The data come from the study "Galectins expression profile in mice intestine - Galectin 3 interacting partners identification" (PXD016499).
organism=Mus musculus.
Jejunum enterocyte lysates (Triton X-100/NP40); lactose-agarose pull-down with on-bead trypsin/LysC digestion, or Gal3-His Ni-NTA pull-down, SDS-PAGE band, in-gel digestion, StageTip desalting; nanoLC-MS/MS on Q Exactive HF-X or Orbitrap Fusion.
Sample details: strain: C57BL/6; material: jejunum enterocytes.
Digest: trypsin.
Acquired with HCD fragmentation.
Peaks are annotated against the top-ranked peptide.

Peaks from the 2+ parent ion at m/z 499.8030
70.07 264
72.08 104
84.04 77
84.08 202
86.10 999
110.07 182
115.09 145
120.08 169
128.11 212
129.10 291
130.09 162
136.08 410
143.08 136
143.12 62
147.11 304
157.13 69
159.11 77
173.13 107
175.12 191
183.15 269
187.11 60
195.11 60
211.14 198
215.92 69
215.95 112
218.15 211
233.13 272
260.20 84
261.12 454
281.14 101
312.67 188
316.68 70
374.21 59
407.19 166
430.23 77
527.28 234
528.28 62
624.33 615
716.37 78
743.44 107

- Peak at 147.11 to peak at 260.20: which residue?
  The difference is 113.09, which corresponds to leucine or isoleucine (L/I), residue mass 113.08.

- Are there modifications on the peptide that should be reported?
  No modifications to list.

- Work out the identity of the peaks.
  y1 = 147.11; y2 = 260.20; y6 = 743.44; b2 = 143.08; y1-H2O = 129.10; y1-NH3 = 130.09; a2 = 115.09; imm. Q-NH3 = 84.04; imm. K-NH3 = 84.08; imm. L/I = 86.10

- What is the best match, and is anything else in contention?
  AALNQQILK
Est. probability: 0.99

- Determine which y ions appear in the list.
  y1, y2 and y6.

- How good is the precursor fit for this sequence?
  Expected m/z 499.8033; deviation -0.6 ppm.

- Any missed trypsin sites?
  No.

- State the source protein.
  Rhophilin-2 (Rhpn2, Q8BWR8), residues 41 to 49.